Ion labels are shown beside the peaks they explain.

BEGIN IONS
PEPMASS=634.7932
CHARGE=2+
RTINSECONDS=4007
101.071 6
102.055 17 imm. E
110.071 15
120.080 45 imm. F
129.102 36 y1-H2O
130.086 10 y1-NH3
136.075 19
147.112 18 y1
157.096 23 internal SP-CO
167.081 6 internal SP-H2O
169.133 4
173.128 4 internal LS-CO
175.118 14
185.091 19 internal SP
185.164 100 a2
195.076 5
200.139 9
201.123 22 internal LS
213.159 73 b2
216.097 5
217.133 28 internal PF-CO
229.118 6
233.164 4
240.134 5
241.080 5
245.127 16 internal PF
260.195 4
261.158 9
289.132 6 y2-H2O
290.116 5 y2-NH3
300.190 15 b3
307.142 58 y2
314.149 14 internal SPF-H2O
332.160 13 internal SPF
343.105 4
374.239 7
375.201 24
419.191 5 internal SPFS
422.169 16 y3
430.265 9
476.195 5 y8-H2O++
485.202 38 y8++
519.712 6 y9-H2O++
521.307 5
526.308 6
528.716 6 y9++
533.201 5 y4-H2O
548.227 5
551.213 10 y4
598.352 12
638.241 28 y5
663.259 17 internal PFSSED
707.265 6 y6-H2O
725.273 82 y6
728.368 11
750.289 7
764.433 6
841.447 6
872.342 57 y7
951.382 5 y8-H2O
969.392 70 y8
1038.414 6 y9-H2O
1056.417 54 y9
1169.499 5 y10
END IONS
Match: VLSPFSSEDC(cam)K (confidence 0.99)
Modifications: carbamidomethylation on C10
Mass error: -2.8 ppm
Cleavages seen: 10 of 10
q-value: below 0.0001
Measured neutral mass: 1267.572 Da
Order not fixed by the main ion series: none

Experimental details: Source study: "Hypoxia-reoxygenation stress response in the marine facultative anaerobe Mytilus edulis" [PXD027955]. Sample species: Mytilus edulis. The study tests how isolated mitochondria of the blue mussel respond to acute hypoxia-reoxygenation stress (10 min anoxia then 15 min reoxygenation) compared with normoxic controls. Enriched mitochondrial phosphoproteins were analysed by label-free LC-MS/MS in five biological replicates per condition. Sample details: material: digestive gland mitochondria; extract: phosphoprotein enrichment; treatment: normoxic control. Enzyme used for proteolysis: trypsin. The instrument in this experiment was Q Exactive.